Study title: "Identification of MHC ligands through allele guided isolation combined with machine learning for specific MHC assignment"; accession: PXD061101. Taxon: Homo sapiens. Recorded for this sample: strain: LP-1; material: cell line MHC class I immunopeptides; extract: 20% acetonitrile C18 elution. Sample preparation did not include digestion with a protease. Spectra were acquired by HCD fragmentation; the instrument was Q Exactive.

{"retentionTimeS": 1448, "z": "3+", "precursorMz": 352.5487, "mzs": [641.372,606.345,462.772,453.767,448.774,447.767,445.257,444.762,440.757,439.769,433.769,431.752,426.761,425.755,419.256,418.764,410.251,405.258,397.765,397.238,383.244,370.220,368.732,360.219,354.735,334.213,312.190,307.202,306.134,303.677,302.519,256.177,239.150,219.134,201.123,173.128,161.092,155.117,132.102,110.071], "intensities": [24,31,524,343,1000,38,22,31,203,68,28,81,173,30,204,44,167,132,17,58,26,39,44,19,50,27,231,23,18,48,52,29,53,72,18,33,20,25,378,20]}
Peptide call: VRNPRITSL - firm
Molecular formula: C45H82N16O13; Calculated mass: 1054.6247 Da; Precursor mass error: -0.4 ppm; Cleavages seen: 6 of 8; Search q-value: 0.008; Organism: Homo sapiens; Precursor neutral mass: 1054.624 Da
Marked peaks: y1 at 132.102 | y2 at 219.134 | b2 at 256.177 | b3 at 370.220 | b5²⁺ at 312.190 | b6²⁺ at 368.732 | b7²⁺ at 419.256 | b8²⁺ at 462.772 | y2-H2O at 201.123 | b2-NH3 at 239.150 | b5-NH3 at 606.345 | b5-NH3²⁺ at 303.677 | b6-NH3²⁺ at 360.219 | b7-H2O²⁺ at 410.251 | b8-H2O²⁺ at 453.767